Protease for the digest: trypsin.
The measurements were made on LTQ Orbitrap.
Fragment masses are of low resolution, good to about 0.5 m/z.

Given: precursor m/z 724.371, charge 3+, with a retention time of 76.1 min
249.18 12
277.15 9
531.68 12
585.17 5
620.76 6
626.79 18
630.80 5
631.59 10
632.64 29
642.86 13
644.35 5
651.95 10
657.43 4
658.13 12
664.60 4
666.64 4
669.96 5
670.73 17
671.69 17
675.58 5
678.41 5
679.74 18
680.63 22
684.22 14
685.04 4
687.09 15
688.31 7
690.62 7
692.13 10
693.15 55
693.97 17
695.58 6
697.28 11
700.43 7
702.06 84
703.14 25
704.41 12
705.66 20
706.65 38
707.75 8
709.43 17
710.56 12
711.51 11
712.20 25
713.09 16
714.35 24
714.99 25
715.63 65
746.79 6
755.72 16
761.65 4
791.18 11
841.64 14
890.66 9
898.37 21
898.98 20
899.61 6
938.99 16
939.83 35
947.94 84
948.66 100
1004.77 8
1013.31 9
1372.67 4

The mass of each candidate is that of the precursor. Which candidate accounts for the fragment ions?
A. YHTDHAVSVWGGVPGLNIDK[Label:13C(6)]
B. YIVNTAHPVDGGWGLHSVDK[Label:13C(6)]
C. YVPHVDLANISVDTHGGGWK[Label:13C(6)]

It is B, YIVNTAHPVDGGWGLHSVDK[Label:13C(6)].

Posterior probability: 99%
Peak identities: 249.18: a2, 277.15: b2, 531.68: y10(2+), 632.64: y18(3+), 644.35: b6-18, 687.09: y13(2+), 704.41: y6, 705.66: b13(2+), 755.72: y14(2+), 761.65: y7, 791.18: y15(2+) or b15(2+), 841.64: y16(2+), 898.37: y17(2+), 938.99: y18-18(2+), 947.94: y18(2+), 1372.67: y13